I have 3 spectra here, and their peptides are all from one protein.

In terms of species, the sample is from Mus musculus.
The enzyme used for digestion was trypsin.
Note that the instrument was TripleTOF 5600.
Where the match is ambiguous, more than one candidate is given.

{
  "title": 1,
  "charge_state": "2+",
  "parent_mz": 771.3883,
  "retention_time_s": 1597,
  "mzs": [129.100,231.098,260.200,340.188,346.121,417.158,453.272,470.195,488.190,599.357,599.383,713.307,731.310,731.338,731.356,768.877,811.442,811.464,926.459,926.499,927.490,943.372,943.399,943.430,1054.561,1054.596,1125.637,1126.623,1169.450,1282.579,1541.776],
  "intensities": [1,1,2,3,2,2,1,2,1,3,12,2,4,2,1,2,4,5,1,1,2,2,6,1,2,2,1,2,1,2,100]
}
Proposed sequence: TEDAAKDPDPELLK
Assignment confidence: 99%
Matched peaks: b_2 at 231.098, y_2 at 260.200, internal-PEL at 340.188, b_3 at 346.121, b_4 at 417.158, internal-PELL at 453.272, b_5-H2O at 470.195, b_5 at 488.190, y_5 at 599.383, b_7-H2O at 713.307, b_7 at 731.310, y_7 at 811.464, y_8 at 926.499, b_9 at 943.399, y_9 at 1054.561, y_10 at 1125.637, b_12 at 1282.579, p at 1541.776

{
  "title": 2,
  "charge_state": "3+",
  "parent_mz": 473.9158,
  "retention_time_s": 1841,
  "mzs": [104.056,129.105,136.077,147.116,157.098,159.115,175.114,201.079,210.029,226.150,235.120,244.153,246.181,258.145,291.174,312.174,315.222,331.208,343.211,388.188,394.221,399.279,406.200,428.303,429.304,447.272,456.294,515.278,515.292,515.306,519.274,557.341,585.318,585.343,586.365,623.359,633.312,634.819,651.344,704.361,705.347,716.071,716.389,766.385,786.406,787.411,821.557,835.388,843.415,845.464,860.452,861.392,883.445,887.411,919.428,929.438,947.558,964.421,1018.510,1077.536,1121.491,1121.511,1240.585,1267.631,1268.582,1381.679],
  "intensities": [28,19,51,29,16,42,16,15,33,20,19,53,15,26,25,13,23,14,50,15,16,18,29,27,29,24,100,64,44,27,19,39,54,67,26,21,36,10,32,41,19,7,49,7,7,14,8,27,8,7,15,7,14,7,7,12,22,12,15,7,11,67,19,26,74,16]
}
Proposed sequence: RSVIEMANLDGSK
Assignment confidence: 99%
Matched peaks: immonium M at 104.056, y_1 at 147.116, a_3 at 315.222, b_3 at 343.211, y_4-H2O at 388.188, y_4 at 406.200, a_4 at 428.303, b_4 at 456.294, y_5 at 519.274, a_5 at 557.341, b_5 at 585.343, y_6 at 633.312, y_7 at 704.361, b_6 at 716.389, b_7 at 787.411, y_8 at 835.388, b_8-H2O at 883.445, y_10 at 1077.536

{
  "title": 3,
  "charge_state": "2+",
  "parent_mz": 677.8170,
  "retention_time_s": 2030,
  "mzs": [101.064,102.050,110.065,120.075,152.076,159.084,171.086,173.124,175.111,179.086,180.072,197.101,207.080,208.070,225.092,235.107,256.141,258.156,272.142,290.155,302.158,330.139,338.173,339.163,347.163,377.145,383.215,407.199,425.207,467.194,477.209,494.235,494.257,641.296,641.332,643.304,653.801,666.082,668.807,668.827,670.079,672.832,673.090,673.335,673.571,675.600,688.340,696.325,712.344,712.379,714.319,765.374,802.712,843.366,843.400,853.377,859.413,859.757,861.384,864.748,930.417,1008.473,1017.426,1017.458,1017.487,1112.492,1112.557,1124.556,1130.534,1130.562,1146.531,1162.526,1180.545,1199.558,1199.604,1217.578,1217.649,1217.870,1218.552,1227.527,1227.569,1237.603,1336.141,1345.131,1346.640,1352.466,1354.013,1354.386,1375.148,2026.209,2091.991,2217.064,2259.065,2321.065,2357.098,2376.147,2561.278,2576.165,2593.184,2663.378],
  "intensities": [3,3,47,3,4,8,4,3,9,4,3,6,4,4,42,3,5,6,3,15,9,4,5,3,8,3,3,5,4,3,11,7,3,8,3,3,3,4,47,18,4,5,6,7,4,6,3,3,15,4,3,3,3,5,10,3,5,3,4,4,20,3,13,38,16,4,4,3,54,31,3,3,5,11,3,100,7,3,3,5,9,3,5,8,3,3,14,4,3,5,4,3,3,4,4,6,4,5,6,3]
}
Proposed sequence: HSLSSMAFFGDR
Assignment confidence: 99%
Matched peaks: a_2 at 197.101, y_3-NH3 at 330.139, y_3 at 347.163, b_4-H2O at 407.199, b_4 at 425.207, internal-FFGD at 467.194, y_4-NH3 at 477.209, y_4 at 494.235, y_5 at 641.296, p-H2O++ at 668.807, b_7-H2O at 696.325, y_6 at 712.344, b_7 at 714.319, y_7 at 843.366, b_8 at 861.384, y_8 at 930.417, b_9 at 1008.473, y_9 at 1017.458, y_10 at 1130.534, y_11-H2O at 1199.558, y_11 at 1217.578

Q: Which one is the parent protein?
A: Pro-epidermal growth factor (Egf, P01132).

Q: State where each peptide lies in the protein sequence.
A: HSLSSMAFFGDR (253-264), TEDAAKDPDPELLK (312-325), RSVIEMANLDGSK (669-681).

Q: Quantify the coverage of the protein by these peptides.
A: 3% of the protein: 39 of 1217 residues.